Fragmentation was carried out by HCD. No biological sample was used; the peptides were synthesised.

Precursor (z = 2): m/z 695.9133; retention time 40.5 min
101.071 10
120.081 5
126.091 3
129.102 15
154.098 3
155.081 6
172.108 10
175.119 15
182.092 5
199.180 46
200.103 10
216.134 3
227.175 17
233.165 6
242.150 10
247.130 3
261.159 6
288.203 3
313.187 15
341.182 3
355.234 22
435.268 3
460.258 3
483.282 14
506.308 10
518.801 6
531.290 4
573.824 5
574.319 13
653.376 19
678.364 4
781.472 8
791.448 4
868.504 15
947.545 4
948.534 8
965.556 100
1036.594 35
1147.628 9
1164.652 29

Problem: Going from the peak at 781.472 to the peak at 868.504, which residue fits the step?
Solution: The residue matching the gap of 87.032 is serine (S), residue mass 87.032.

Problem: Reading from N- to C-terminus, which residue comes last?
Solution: It is arginine (R).

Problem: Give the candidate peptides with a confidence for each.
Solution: LIQAPSKFAFLR [firm]

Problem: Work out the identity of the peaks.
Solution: y1 = 175.119 | y2 = 288.203 | y3 = 435.268 | y4 = 506.308 | y5 = 653.376 | y6 = 781.472 | y7 = 868.504 | y8 = 965.556 | y8 2+ = 483.282 | y9 = 1036.594 | y9 2+ = 518.801 | y10 = 1164.652 | b2 = 227.175 | b3 = 355.234 | y8-H2O = 947.545 | y8-NH3 = 948.534 | y10-NH3 = 1147.628 | y10-H2O 2+ = 573.824 | y10-NH3 2+ = 574.319 | a2 = 199.180 | int. QA-CO = 172.108 | int. QA = 200.103 | int. SK = 216.134 | int. FL-CO = 233.165 | int. IQ = 242.150 | int. FL = 261.159 | int. IQA = 313.187 | int. PSKF = 460.258 | int. PSKFA = 531.290 | int. PSKFAF = 678.364 | imm. Q = 101.071 | imm. F = 120.081

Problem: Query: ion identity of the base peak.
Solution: The peak at m/z 965.556 is assigned to y8, which represents the last 8 residues (PSKFAFLR), charge 1+.